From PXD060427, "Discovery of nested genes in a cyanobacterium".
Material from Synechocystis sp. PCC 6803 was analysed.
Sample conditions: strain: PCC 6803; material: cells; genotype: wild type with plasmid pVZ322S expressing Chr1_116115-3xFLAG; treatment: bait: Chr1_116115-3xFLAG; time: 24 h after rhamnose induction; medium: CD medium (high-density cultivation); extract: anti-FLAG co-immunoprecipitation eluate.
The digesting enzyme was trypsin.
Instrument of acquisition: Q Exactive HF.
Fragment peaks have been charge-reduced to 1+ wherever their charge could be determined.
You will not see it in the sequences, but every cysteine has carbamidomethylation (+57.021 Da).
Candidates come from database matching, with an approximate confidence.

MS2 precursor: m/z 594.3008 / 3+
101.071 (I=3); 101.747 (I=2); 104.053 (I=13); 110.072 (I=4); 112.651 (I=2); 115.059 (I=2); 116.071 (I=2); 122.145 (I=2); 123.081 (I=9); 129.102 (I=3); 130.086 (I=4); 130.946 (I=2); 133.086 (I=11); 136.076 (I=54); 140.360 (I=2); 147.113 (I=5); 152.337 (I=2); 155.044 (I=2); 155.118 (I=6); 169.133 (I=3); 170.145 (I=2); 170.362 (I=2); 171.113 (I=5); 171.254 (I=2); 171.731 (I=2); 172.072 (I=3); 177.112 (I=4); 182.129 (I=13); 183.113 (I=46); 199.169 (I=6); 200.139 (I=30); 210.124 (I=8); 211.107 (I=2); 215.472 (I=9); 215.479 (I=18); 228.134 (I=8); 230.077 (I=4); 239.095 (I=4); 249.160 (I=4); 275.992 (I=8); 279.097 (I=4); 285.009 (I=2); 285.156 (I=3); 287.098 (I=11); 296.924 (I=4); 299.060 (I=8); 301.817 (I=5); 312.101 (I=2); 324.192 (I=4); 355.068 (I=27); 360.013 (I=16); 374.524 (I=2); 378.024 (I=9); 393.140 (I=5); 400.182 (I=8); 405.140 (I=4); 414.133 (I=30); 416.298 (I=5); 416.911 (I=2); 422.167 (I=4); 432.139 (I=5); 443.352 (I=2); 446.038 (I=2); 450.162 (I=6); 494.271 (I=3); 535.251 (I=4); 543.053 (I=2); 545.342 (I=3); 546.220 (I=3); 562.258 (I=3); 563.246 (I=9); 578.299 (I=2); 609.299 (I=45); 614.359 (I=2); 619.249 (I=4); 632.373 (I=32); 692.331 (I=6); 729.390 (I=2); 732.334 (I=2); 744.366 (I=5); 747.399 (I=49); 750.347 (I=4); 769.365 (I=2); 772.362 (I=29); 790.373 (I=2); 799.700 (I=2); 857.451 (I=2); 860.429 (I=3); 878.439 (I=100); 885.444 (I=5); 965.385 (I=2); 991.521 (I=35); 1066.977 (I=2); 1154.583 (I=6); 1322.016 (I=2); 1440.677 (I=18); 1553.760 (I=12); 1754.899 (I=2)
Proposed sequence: QVLGNDYIMDSERLK (99%)
Modified residues: none; Formula: C76H125N21O26S; Monoisotopic mass: 1779.8825 Da; Bond coverage: 11 of 14; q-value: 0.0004; Protein match: Phycobilisome 32.1 kDa linker polypeptide, phycocyanin-associated, rod 1 (cpcC1, P73203); Position in protein: 42-56; Species: Synechocystis sp.; Measured neutral mass: 1779.881 Da
Identified fragments: y1 (147.113); y3 (416.298); y4 (545.342); y5 (632.373); y6 (747.399); y7 (878.439); y8 (991.521); y9 (1154.583); y11^2+ (692.331); y12 (1440.677); y13 (1553.760); b2 (228.134); b7 (790.373); y1-H2O (129.102); y1-NH3 (130.086); y5-H2O (614.359); y6-H2O (729.390); y7-H2O (860.429); b2-H2O (210.124); b2-NH3 (211.107); b3-NH3 (324.192); b5-H2O (494.271); b6-H2O (609.299); b7-H2O (772.362); b8-H2O (885.444); a1 (101.071); a2 (200.139); internal LG (171.113); internal GN (172.072); internal ND (230.077); internal DY (279.097); internal LGN (285.156); internal GND (287.098); internal NDY (393.140); internal LGND (400.182); internal GNDY (450.162); imm(M) (104.053); imm(Y) (136.076)